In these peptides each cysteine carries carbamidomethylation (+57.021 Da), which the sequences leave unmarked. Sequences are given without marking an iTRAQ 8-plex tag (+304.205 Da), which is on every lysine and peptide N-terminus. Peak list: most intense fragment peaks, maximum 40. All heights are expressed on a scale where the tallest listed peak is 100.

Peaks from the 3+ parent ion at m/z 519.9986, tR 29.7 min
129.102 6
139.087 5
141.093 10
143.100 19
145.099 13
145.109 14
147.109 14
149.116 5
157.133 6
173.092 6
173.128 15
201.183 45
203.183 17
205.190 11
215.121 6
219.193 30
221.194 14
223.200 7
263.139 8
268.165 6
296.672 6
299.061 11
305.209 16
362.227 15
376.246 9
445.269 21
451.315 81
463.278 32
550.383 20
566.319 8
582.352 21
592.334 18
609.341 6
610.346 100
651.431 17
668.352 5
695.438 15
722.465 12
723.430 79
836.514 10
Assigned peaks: y(1) at 451.315, y(2) at 550.383, y(3) at 651.431, y(4) at 722.465, b(2) at 463.278, b(3) at 610.346, b(4) at 723.430, b(5) at 836.514, b(2)-H2O at 445.269, b(3)-H2O at 592.334, a(3) at 582.352, a(4) at 695.438, AT internal at 173.092, cleaved tag at 305.209
Best candidate: GTFIIATVK [0.99]
Modified residues: only the fixed ones | Chemical formula: C59[13C]14H124N16[15N]2O18 | Calculated mass: 1556.9751 Da | Error: -0.7 ppm | Matched intensity: 59% | Cleavages seen: 7 of 8 | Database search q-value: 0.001 | Taxon: Microcystis aeruginosa

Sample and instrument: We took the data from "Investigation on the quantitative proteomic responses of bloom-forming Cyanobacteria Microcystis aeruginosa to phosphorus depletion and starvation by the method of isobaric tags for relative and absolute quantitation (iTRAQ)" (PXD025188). The material is from Microcystis aeruginosa. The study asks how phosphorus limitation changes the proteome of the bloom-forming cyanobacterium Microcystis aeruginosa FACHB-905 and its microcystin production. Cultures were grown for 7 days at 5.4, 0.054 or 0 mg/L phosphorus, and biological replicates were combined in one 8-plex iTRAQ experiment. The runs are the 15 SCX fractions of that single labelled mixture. Recorded for this sample: strain: FACHB-905; material: cells; medium: BG-11 with varied phosphorus; time: 7 days; mixed conditions: phosphorus 5.4 mg/L (2 replicates), 0.054 mg/L (3 replicates), 0 mg/L (3 replicates); fraction: SCX fraction 6. Proteins were subjected to digestion with trypsin. Which instrument and fragmentation? Q Exactive HF and HCD.